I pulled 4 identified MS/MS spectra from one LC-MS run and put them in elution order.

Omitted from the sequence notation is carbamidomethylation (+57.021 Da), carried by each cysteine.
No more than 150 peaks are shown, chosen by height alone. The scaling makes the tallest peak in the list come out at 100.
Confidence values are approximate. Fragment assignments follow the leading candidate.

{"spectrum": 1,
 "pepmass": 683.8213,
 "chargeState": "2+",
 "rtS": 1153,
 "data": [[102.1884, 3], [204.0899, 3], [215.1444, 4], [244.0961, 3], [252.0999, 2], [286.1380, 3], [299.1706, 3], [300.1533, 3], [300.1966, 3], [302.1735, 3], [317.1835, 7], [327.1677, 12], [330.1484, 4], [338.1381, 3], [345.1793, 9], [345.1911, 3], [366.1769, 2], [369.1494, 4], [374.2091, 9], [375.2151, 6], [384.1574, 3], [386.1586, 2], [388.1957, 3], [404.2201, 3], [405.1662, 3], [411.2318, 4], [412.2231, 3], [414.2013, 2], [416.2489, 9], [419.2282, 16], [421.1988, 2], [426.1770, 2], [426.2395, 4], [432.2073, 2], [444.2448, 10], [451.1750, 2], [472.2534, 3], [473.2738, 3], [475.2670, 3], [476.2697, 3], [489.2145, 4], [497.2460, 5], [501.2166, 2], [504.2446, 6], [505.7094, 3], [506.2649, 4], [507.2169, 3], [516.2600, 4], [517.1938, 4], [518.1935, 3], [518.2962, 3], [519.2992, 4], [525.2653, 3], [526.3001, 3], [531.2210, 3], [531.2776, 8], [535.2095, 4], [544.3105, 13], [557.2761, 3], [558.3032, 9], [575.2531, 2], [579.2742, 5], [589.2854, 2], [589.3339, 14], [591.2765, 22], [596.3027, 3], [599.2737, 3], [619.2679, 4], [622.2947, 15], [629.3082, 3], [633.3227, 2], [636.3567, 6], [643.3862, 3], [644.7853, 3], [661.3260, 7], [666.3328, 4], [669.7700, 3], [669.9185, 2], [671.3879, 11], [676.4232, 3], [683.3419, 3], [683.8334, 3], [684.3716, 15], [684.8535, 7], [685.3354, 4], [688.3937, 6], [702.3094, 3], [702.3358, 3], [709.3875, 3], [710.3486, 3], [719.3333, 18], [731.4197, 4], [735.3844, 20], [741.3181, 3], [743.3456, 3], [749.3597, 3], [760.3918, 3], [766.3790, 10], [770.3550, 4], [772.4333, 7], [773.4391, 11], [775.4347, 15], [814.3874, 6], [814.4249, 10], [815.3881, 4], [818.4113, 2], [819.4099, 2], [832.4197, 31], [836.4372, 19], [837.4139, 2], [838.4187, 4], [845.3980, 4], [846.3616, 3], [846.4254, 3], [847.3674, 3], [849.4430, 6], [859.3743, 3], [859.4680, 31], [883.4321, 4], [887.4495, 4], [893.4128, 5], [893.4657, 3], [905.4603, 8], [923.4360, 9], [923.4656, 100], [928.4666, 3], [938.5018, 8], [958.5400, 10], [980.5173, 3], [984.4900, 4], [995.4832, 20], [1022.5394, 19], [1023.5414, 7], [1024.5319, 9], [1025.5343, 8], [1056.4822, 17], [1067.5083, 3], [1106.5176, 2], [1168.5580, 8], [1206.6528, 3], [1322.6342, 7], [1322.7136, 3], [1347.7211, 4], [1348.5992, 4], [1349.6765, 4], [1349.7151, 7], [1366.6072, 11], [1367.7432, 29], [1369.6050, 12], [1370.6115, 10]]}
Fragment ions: 504.24: y4, 591.28: y5, 719.33: y6, 832.42: y7, 995.48: y8, 244.10: b3, 535.21: b5, 702.31: y6-NH3, 1106.52: y9-NH3, 589.29: y10-NH3++, 846.36: b8-NH3, 847.37: b8-NH3 M+1
Top hit: GDAQYLQSVDDR
Probability: 90%
Chemical formula: C56H87N17O23
Order not fixed by the main ion series: G1-A3, V9-R12

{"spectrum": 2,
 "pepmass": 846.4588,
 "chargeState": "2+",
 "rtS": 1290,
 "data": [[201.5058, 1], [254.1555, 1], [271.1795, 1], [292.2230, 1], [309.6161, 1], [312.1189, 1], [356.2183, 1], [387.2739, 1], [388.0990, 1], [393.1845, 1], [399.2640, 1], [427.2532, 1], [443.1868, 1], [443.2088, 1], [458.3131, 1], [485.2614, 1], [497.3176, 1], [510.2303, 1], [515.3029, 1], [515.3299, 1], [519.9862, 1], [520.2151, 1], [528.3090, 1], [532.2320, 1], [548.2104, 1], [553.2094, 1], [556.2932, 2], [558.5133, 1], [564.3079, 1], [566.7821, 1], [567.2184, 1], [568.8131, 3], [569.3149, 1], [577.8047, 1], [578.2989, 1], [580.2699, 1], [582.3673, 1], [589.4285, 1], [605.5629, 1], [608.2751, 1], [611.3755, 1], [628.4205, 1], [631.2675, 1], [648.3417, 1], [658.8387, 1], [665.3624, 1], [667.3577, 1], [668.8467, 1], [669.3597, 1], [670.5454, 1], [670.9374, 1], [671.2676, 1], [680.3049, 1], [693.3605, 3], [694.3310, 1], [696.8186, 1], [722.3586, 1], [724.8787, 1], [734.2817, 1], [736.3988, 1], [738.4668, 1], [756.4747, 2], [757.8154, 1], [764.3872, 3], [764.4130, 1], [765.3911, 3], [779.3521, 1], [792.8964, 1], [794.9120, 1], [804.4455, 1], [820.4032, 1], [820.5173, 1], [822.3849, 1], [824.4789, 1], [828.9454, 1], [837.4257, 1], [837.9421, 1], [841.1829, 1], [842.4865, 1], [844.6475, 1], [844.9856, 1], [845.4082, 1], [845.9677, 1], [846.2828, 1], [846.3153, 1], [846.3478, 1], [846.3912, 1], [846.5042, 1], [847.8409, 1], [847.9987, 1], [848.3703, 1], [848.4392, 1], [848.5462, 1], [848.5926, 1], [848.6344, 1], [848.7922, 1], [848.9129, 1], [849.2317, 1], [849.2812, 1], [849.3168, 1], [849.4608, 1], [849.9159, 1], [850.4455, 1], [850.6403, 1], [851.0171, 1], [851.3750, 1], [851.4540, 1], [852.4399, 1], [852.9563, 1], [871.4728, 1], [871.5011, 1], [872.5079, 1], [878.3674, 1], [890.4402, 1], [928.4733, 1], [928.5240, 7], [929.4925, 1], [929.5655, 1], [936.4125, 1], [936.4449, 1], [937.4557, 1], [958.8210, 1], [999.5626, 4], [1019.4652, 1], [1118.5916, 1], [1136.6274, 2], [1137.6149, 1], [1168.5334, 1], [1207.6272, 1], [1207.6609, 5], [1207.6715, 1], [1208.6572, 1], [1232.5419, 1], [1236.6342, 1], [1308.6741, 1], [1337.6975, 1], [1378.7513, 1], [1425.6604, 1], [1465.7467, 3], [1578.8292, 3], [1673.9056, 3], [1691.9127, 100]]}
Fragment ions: 387.27: y3, 458.31: y4, 515.33: y5, 628.42: y6, 756.47: y7, 871.50: y8, 928.52: y9, 999.56: y10, 1136.63: y11, 568.81: y11++, 1207.66: y12, 668.85: y13++, 1465.75: y14, 1578.83: y15, 356.22: b3, 485.26: b4, 556.29: b5, 693.36: b6, 764.39: b7, 936.44: b9, 427.25: y8-H2O++, 665.36: a6, 736.40: a7, 837.94: prec-NH3++, 1691.91: prec, 569.31: y11++ M+1, 765.39: b7 M+1, 872.51: y8 M+1, 1208.66: y12 M+1
Top hit: ILEEAHAGDQLGALVR
Probability: 90%
Chemical formula: C73H122N22O24
Order not fixed by the main ion series: L14-R16

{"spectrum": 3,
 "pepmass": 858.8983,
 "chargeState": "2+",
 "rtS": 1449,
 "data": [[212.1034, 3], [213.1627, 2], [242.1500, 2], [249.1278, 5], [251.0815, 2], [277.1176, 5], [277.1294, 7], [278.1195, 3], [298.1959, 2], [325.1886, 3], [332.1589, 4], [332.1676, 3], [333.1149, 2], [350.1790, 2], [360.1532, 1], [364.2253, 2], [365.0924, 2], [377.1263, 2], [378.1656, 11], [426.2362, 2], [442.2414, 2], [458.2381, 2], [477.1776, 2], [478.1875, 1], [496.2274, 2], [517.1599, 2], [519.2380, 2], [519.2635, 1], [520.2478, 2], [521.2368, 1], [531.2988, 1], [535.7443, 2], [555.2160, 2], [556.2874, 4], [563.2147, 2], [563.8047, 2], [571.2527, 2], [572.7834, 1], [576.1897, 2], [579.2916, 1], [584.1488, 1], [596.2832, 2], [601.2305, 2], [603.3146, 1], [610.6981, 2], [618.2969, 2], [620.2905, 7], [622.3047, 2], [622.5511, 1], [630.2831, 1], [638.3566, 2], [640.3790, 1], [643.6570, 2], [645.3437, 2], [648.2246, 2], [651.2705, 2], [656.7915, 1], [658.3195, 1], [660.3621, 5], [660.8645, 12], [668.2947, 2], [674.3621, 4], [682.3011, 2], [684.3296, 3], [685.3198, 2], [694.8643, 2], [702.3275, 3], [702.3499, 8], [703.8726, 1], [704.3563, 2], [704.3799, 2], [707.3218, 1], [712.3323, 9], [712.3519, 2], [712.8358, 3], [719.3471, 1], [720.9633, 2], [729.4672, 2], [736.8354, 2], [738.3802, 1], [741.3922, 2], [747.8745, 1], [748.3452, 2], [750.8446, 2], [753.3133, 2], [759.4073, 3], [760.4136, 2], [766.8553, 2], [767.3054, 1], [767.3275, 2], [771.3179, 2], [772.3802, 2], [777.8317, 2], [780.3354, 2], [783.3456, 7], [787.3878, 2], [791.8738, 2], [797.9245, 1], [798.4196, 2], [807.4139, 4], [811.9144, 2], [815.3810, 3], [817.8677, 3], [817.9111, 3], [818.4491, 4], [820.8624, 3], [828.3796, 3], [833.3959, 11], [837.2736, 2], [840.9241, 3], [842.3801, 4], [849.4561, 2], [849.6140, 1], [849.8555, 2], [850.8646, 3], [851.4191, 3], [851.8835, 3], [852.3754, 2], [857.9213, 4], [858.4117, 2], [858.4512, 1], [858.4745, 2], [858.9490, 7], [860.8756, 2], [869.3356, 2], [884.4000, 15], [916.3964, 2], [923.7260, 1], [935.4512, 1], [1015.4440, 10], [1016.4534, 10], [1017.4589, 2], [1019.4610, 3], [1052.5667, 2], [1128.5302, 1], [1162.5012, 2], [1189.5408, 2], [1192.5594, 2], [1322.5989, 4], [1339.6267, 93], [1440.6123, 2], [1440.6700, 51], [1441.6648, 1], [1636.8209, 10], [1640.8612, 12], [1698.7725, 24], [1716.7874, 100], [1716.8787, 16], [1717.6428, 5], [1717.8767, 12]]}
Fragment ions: 519.24: y4, 620.29: y5, 783.35: y6, 884.40: y7, 1015.44: y8, 1128.53: y9, 1339.63: y11, 1440.67: y12, 277.12: b2, 378.17: b3, 702.35: b6, 833.40: b7, 1322.60: y11-NH3, 712.33: y12-NH3++, 360.15: b3-H2O, 571.25: b5-H2O, 684.33: b6-H2O, 685.32: b6-NH3, 815.38: b7-H2O, 249.13: a2, 1716.79: prec, 212.10: PN internal, 325.19: PNI internal, 426.24: TPNI internal, 712.84: y12-NH3++ M+1, 1016.45: y8 M+1, 1017.46: y8 M+2, 1441.66: y12 M+1
Top hit: FETPNIMTYTNEEK
Probability: 99%
Chemical formula: C75H113N17O27S
Order not fixed by the main ion series: F1-E2, P4-N5, N11-K14

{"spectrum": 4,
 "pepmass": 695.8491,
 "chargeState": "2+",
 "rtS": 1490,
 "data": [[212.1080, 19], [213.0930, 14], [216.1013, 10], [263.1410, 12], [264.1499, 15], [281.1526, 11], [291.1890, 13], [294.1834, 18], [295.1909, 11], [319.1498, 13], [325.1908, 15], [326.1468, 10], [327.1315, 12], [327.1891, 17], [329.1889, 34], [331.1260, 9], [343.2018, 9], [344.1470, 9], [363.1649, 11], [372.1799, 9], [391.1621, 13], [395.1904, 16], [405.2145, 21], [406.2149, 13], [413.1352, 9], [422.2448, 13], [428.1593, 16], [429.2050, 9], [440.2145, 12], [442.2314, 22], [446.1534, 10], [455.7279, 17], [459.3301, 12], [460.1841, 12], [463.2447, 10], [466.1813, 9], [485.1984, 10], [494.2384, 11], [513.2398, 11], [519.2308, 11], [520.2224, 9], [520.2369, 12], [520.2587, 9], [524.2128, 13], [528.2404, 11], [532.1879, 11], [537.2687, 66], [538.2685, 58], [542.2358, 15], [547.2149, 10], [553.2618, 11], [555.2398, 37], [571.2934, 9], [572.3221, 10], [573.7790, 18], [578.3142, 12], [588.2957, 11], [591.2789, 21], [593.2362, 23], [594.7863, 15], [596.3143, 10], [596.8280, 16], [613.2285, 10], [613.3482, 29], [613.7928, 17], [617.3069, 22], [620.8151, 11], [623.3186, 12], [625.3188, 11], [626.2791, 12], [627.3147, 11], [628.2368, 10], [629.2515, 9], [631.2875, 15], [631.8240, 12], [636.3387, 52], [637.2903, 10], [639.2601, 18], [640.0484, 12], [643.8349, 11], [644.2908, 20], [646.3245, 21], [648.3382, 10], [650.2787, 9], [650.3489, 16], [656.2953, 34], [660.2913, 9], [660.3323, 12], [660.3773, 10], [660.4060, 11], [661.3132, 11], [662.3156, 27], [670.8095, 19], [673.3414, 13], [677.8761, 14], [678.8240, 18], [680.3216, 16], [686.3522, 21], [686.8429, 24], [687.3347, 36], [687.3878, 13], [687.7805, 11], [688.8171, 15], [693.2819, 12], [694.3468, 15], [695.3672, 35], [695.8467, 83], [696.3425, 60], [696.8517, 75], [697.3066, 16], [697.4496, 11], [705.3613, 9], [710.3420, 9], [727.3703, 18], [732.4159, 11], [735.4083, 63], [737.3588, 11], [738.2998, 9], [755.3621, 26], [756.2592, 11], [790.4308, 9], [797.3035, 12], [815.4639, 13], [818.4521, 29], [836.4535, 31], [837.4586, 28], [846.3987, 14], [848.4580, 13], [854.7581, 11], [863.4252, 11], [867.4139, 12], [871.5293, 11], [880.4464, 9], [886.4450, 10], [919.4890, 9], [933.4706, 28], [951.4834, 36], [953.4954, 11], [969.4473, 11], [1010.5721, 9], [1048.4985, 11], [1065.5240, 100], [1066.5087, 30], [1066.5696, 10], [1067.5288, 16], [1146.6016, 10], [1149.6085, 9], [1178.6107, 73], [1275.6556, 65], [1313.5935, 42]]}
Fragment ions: 294.18: y2, 422.24: y3, 537.27: y4, 636.34: y5, 735.41: y6, 836.45: y7, 951.48: y8, 1065.52: y9, 1178.61: y10, 1275.66: y11, 440.21: b4, 555.24: b5, 656.30: b6, 755.36: b7, 969.45: b9, 405.21: y3-NH3, 520.24: y4-NH3, 818.45: y7-H2O, 933.47: y8-H2O, 1048.50: y9-NH3, 639.26: b6-NH3, 737.36: b7-H2O, 727.37: a7, 686.84: prec-H2O++, 687.33: prec-NH3++, 695.85: prec++, 325.19: PLN internal, 331.13: NDT internal, 391.16: DQF internal, 442.23: VVDQ internal, 406.21: y3-NH3 M+1, 696.34: prec++ M+1, 837.46: y7 M+1
Top hit: DPLNDTVVDQFK
Probability: 99%
Chemical formula: C61H95N15O22
Order not fixed by the main ion series: F11-K12

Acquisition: For digestion, trypsin was used. The spectra were recorded on timsTOF Pro.